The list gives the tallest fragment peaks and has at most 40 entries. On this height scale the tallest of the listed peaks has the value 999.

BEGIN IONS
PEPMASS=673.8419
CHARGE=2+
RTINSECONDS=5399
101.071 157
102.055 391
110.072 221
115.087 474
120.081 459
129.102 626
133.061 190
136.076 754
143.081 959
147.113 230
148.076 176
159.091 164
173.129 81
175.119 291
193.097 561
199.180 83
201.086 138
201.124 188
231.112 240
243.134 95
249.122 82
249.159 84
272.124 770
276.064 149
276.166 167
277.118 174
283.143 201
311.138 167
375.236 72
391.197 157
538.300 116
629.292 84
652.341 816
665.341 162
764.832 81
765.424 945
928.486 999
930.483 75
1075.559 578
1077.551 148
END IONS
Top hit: AAEFYINYVTR
Confidence: 99%
Modified residues: none; Elemental formula: C63H91N15O18; Theoretical neutral mass: 1345.6667 Da; Mass error: +1.9 ppm; Bonds covered: 9 of 10; Protein: Integrator complex subunit 10 (Ints10, Q8K2A7); Residues: 202-212; Protein's organism: Mus musculus; Measured neutral mass: 1345.669 Da
Fragment assignments: y7 (928.486) | b2 (143.081) | y6 (765.424) | y5 (652.341) | b3 (272.124) | imm. Y (136.076) | y8 (1075.559) | a2 (115.087) | imm. F (120.081) | imm. E (102.055) | y1 (175.119) | internal FY-CO (283.143) | internal VT (201.124) | internal EF (277.118) | y2 (276.166) | internal FY (311.138) | internal YIN (391.197) | internal AE (201.086) | y4 (538.300) | internal EF-CO (249.122) | internal VT-CO (173.129) | y3 (375.236)

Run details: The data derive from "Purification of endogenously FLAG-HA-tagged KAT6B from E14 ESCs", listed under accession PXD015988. The biological material was derived from Mus musculus. Sample conditions: strain: E14 embryonic stem cells; material: nuclear extract; genotype: endogenous N-terminal FLAG-HA-tagged Kat6b; treatment: FLAG affinity purification, bait KAT6B; extract: anti-FLAG pull-down eluate, in-gel trypsin digest. Proteins were cut into peptides with trypsin. Precursors were fragmented using HCD; instrument: Orbitrap Fusion Lumos.